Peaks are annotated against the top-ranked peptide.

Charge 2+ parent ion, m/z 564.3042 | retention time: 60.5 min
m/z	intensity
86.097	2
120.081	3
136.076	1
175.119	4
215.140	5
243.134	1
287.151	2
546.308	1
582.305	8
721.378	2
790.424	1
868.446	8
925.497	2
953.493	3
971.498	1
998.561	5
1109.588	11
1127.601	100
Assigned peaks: imm L/I = 86.097 | imm F = 120.081 | imm Y = 136.076 | y1 = 175.119 | a2 = 215.140 | b2 = 243.134 | b4 = 546.308 | y4 = 582.305 | y5-NH3 = 721.378 | b6 = 790.424 | y6-NH3 = 868.446 | a7 = 925.497 | b7 = 953.493 | y7 = 998.561 | prec = 1127.601
Sequence: EIFRPFYR
Conf.: firm
Modified residues: none; Molecular formula: C55H78N14O12; Cleavages seen: 5 of 7; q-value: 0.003; Protein match: Phospholipase A and acyltransferase 3 (PLAAT3, P53816); Residues: 15-22; Taxon: Homo sapiens; Order not shown by the fragments: F3-R4, P5-F6

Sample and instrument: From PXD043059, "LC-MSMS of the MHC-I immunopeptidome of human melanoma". The sample originates from Homo sapiens. Sample details: extract: MHC class I immunoprecipitated peptides. Prep note: protease digestion skipped. Run on orbitrap.